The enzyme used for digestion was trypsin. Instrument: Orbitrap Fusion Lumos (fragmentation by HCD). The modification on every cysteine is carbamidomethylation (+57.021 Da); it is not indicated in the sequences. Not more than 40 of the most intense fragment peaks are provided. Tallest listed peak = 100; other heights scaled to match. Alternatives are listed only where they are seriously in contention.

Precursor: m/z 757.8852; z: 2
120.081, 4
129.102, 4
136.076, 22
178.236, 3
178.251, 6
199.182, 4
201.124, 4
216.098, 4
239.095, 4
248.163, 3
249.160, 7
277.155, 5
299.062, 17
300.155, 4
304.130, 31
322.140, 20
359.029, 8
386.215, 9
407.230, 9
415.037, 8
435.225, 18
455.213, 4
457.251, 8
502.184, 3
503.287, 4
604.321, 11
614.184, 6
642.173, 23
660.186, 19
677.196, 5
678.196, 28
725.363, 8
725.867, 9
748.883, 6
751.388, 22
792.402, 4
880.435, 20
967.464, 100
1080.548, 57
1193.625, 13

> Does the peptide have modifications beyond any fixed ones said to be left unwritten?
No, none.

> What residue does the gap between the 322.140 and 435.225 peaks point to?
The spacing of 113.085 matches leucine or isoleucine (L/I), whose residue mass is 113.084.

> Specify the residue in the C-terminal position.
Arginine (R).

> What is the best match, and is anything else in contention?
ASYLISEFFAGGPR
How sure: 99%
Close rivals: none found

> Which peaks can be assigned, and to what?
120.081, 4 [Imm-F]
129.102, 4 [?]
136.076, 22 [Imm-Y]
178.236, 3 [?]
178.251, 6 [?]
199.182, 4 [?]
201.124, 4 [internal IS]
216.098, 4 [?]
239.095, 4 [?]
248.163, 3 [?]
249.160, 7 [internal YL-CO]
277.155, 5 [internal YL]
299.062, 17 [?]
300.155, 4 [?]
304.130, 31 [b3-H2O]
322.140, 20 [b3]
359.029, 8 [?]
386.215, 9 [y4]
407.230, 9 [a4]
415.037, 8 [?]
435.225, 18 [b4]
455.213, 4 [?]
457.251, 8 [y5]
502.184, 3 [?]
503.287, 4 [?]
604.321, 11 [y6]
614.184, 6 [?]
642.173, 23 [?]
660.186, 19 [?]
677.196, 5 [?]
678.196, 28 [?]
725.363, 8 [?]
725.867, 9 [?]
748.883, 6 [precursor-H2O++]
751.388, 22 [y7]
792.402, 4 [?]
880.435, 20 [y8]
967.464, 100 [y9]
1080.548, 57 [y10]
1193.625, 13 [y11]

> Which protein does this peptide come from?
Uncharacterized protein (CELE_K03B8.6, Q21182), residues 172 to 185.